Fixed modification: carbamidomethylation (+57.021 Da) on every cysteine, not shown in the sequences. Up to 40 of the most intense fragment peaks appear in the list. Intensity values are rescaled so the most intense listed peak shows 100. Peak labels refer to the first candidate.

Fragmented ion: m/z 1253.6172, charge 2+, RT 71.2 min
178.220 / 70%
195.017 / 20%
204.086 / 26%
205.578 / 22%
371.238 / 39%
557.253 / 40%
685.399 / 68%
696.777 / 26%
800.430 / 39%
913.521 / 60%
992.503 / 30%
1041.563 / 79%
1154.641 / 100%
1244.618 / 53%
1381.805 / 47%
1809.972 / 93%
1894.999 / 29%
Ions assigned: 371.24: y3+ | 685.40: y6+ | 800.43: y7+ | 913.52: y8+ | 1041.56: y9+ | 1154.64: y10+ | 1381.81: y12+ | 1809.97: y16+ | 992.50: y18++ | 1244.62: precursor-H2O++ | 557.25: PSEDK internal
Assignment: EYTESSPSEDKVIQLDTNVPVR (fairly confident, 90%)
PTMs: none
Elemental formula: C107H172N28O41
Mass error: -1.4 ppm
Explained intensity: 77%
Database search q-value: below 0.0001
From protein: Intermembrane lipid transfer protein VPS13A (VPS13A, Q96RL7)
Position in protein: 2583-2604
Species: Homo sapiens
Observed mass: 2505.220 Da

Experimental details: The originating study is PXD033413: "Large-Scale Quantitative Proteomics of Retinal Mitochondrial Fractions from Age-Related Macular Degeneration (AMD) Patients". In terms of species, the sample is from Homo sapiens. RPE pellets freeze/thawed, differential centrifugation to organelle-enriched fraction; surfactant cocktail extraction, precipitation, on-pellet tryptic digestion; nano-LC (65 cm C18, 180 min) Orbitrap Fusion Lumos DDA, HCD, 240k MS1 (IonStar label-free). The sample: material: retinal pigment epithelium, organelle-enriched fraction; clinical group: early AMD (Minnesota Grading System stage 2). Enzyme: trypsin. Acquisition was done on Orbitrap Fusion Lumos.